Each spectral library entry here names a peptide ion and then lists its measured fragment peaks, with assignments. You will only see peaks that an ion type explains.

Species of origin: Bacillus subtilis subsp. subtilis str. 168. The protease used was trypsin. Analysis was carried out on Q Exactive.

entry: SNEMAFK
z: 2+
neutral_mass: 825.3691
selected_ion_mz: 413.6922
m/z	RA %	Annotation
102.056	9.5	immonium E
104.053	6.3	immonium M
120.081	49.7	immonium F
129.103	69.5	y1-H2O
130.087	47.4	y1-NH3
147.113	100.0	y1
174.088	13.0	a2
185.056	38.3	b2-NH3
202.083	46.5	b2
276.171	11.4	y2-H2O
294.181	85.9	y2
314.098	31.1	b3-NH3
331.126	11.1	b3
332.128	13.6	EMA internal
365.218	66.8	y3
496.259	34.6	y4
607.292	12.8	y5-H2O
625.303	37.6	y5
722.319	13.7	y6-NH3
739.344	7.4	y6
Match confidence: 99%

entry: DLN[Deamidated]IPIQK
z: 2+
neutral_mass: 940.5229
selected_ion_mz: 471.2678
m/z	RA %	Annotation
129.102	40.9	y1-H2O
130.087	16.8	y1-NH3
147.113	37.1	y1
201.124	100.0	a2
229.119	23.0	b2
257.161	8.8	y2-H2O
258.145	15.7	y2-NH3
275.172	9.5	y2
339.202	12.4	PIQ internal
344.149	10.5	b3
370.244	7.7	y3-H2O
485.308	36.6	y4
713.414	20.8	y6
826.502	13.1	y7
Match confidence: 99%